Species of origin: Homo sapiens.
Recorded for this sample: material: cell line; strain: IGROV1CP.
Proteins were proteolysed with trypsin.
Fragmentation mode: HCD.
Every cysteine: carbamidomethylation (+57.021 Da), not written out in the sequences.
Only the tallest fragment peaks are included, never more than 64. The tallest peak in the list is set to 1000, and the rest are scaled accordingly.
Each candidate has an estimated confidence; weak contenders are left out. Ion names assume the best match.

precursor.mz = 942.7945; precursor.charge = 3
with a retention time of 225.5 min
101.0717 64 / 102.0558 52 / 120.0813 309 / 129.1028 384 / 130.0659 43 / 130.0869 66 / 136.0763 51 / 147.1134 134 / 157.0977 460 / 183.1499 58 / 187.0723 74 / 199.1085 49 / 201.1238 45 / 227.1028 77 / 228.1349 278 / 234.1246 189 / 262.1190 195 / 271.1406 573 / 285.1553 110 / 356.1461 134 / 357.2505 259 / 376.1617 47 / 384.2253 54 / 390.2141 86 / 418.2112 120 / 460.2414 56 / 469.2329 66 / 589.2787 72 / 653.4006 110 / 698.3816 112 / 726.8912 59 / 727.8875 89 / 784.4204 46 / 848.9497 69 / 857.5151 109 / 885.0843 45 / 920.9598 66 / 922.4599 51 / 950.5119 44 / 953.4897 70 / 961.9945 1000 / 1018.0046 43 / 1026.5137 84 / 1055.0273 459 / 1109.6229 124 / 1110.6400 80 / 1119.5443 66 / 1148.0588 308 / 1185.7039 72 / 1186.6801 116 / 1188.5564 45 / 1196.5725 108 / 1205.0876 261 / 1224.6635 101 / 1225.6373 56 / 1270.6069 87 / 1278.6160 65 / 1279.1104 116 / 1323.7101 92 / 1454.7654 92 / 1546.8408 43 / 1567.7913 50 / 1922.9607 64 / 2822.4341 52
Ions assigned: y1 +K (147.11), y3 +PL (357.25), y6 +PAQ (653.40), y9 +NWR (1109.62), y10 +D (1224.66), y11 +V (1323.71), y12 +M (1454.77), y12(2+) (727.89), y13(2+) +L (784.42), y14(2+) +E (848.95), y16 +PE (1922.96), y16(2+) (961.99), y17(2+) +E (1026.51), y18(2+) +G (1055.03), y19(2+) +E (1119.54), y20(2+) +G (1148.06), y21(2+) +N (1205.09), y22(2+) +F (1278.62), b1 +[Carbamyl]-L (157.10), b2 +N (271.14), b3 +F (418.21), b5 +NG (589.28), y1-NH3 (130.09), y16-NH3(2+) (953.49), y17-NH3(2+) (1018.00), y21-NH3(2+) (1196.57), a1 (129.10), a3 (390.21), internal GE (187.07), internal EP-CO (199.11), internal EP (227.10), internal NF-CO (234.12), internal NF (262.12), internal EPE (356.15), internal NFN (376.16), internal PEEL (469.23), imm. Q (101.07), imm. E (102.06), imm. F (120.08), y22(2+) M+1 (1279.11)
What it could be: {"[Carbamyl]-LNFNGEGEPEELMVDNWRPAQPLK": "99%"}
Molecular formula: C124H188N34O40S
Monoisotopic mass: 2825.3443 Da
Error: +6.1 ppm
Bonds covered: 17 of 23
Taxon: Homo sapiens
Observed mass: 2825.362 Da
Residues the ladder does not order: P9-E10, N16-R18, P19-Q21, P22-L23